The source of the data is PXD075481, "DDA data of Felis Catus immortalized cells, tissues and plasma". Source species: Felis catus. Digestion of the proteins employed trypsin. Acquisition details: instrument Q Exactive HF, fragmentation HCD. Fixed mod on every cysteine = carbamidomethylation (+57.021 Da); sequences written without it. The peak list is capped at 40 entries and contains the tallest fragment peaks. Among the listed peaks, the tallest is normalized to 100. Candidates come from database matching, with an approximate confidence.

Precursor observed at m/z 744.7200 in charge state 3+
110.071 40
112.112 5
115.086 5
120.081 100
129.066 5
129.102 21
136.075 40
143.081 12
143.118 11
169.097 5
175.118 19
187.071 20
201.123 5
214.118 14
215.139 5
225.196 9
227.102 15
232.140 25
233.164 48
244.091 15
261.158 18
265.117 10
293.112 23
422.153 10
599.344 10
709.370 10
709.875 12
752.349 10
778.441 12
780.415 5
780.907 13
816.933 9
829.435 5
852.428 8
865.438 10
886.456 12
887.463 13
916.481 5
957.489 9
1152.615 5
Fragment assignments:
120.081: immonium F
129.102: y1-H2O
136.075: immonium Y
233.164: a2
261.158: b2
422.153: int. YEE
778.441: y6
852.428: b7
1152.615: y10
Candidate peptides:
  FLYEELGLDSTSVFENLKK (prob. 60%)
  other (prob. 40%)